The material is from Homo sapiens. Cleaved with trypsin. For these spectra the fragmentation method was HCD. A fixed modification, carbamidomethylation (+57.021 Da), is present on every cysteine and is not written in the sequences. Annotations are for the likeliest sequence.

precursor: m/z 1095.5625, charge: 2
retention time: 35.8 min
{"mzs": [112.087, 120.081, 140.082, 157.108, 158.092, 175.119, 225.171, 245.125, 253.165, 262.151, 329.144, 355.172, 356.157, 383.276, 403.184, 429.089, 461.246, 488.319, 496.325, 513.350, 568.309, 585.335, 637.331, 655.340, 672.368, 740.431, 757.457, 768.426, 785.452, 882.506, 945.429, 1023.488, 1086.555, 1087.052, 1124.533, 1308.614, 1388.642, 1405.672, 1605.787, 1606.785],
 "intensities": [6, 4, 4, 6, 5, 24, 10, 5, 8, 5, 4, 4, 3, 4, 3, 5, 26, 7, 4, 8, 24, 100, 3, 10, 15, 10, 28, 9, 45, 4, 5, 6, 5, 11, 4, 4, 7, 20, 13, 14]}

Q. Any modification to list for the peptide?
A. Negative.

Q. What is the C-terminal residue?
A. It is arginine (R).

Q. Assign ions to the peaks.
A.
| m/z | ion |
|---|---|
| 175.119 | y1 |
| 262.151 | y2 |
| 461.246 | y4 |
| 1023.488 | y9 |
| 1124.533 | y10 |
| 1308.614 | y12 |
| 1405.672 | y13 |
| 1605.787 | y15 |
| 383.276 | b3 |
| 585.335 | b5 |
| 672.368 | b6 |
| 785.452 | b7 |
| 882.506 | b8 |
| 157.108 | y1-H2O |
| 158.092 | y1-NH3 |
| 245.125 | y2-NH3 |
| 1388.642 | y13-NH3 |
| 253.165 | b2-NH3 |
| 568.309 | b5-NH3 |
| 655.340 | b6-NH3 |
| 768.426 | b7-NH3 |
| 757.457 | a7 |
| 1086.555 | parent-H2O++ |
| 1087.052 | parent-NH3++ |
| 329.144 | int(QEA) |
| 403.184 | int(LSDS) |
| 112.087 | Imm-R-NH3 |
| 120.081 | Imm-F |
| 1606.785 | y15 isotope |

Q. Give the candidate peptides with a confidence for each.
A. RLLSDSLPPSTGTFQEAQSR
How sure: high, 99%